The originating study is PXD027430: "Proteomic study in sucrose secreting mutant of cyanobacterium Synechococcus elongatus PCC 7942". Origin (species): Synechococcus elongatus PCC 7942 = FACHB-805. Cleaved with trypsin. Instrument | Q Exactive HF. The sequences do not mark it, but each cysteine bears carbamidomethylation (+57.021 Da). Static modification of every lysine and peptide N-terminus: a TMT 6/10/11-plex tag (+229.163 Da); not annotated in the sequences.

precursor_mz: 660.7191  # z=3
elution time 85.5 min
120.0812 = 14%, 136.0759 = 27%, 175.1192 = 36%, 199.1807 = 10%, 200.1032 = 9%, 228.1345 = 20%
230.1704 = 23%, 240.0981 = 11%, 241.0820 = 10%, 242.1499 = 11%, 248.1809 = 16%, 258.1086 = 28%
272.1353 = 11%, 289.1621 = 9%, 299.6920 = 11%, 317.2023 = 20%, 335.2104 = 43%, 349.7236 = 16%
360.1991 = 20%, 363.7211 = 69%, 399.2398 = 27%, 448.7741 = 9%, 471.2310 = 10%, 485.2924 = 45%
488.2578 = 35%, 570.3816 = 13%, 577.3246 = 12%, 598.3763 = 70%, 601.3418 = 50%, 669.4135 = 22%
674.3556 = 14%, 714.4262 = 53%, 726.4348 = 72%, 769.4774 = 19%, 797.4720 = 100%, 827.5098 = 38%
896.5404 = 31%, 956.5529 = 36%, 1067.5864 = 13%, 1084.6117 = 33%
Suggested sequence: SPAIAGAVQEILIQANR
Confidence: 0.99
Calculated monoisotopic mass: 1979.1367 Da
Mass error: -0.6 ppm
Intensity explained: 75%
Bonds covered: 15 of 16
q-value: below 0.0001
Neutral mass: 1979.135 Da
Peak assignments:
mz,ion
175.1192,y1
200.1032,internal QA
228.1345,internal VQ
230.1704,whole tag
240.0981,internal QE-H2O
242.1499,internal IQ
258.1086,internal QE
272.1353,y2-NH3
289.1621,y2
317.2023,b1
360.1991,y3
471.2310,y4-NH3
485.2924,b3
488.2578,y4
570.3816,a4
598.3763,b4
601.3418,y5
669.4135,b5
714.4262,y6
726.4348,b6
769.4774,a7
797.4720,b7
827.5098,y7
896.5404,b8
956.5529,y8
1067.5864,y9-NH3
1084.6117,y9